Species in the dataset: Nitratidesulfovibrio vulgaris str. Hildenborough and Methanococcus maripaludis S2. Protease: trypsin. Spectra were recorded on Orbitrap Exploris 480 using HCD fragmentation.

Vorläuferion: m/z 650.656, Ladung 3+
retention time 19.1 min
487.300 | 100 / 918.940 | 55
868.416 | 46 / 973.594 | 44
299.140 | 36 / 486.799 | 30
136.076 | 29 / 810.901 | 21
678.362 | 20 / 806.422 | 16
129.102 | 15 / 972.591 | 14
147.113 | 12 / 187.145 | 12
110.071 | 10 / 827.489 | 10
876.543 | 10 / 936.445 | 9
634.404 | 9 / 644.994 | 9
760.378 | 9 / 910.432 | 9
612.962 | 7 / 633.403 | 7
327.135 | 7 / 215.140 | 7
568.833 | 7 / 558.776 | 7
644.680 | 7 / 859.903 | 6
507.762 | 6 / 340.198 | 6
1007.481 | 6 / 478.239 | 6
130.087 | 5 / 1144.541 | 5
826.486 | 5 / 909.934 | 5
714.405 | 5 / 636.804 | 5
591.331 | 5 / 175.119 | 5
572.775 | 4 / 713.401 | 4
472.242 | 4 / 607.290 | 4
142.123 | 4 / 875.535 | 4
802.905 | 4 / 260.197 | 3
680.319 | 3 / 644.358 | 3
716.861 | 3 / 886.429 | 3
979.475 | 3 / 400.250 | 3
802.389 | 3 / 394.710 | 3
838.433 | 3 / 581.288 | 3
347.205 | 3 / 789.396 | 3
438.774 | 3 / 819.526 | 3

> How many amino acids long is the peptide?
It contains 17 residues.

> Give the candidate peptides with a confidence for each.
* ITDTSFRDAHQSLMATR, very strong, 99%

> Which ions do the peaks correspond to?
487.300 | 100 [?] / 918.940 | 55 [y_16++]
868.416 | 46 [y_15++] / 973.594 | 44 [?]
299.140 | 36 [?] / 486.799 | 30 [?]
136.076 | 29 [?] / 810.901 | 21 [y_14++]
678.362 | 20 [y_6+] / 806.422 | 16 [y_7+]
129.102 | 15 [?] / 972.591 | 14 [?]
147.113 | 12 [?] / 187.145 | 12 [a_2+]
110.071 | 10 [immonium H] / 827.489 | 10 [?]
876.543 | 10 [?] / 936.445 | 9 [b_8+]
634.404 | 9 [?] / 644.994 | 9 [?]
760.378 | 9 [y_13++] / 910.432 | 9 [y_16-NH3++]
612.962 | 7 [y_16+++] / 633.403 | 7 [?]
327.135 | 7 [?] / 215.140 | 7 [b_2+]
568.833 | 7 [?] / 558.776 | 7 [?]
644.680 | 7 [?] / 859.903 | 6 [y_15-NH3++]
507.762 | 6 [y_9++] / 340.198 | 6 [?]
1007.481 | 6 [b_9+] / 478.239 | 6 [?]
130.087 | 5 [?] / 1144.541 | 5 [b_10+]
826.486 | 5 [?] / 909.934 | 5 [y_16-H2O++]
714.405 | 5 [?] / 636.804 | 5 [b_11++]
591.331 | 5 [y_5+] / 175.119 | 5 [y_1+]
572.775 | 4 [b_10++] / 713.401 | 4 [?]
472.242 | 4 [y_8++] / 607.290 | 4 [?]
142.123 | 4 [?] / 875.535 | 4 [?]
802.905 | 4 [?] / 260.197 | 3 [?]
680.319 | 3 [b_12++] / 644.358 | 3 [?]
716.861 | 3 [y_12++] / 886.429 | 3 [?]
979.475 | 3 [?] / 400.250 | 3 [?]
802.389 | 3 [b_14++] / 394.710 | 3 [y_7-H2O++]
838.433 | 3 [?] / 581.288 | 3 [?]
347.205 | 3 [y_3+] / 789.396 | 3 [y_7-NH3+]
438.774 | 3 [?] / 819.526 | 3 [?]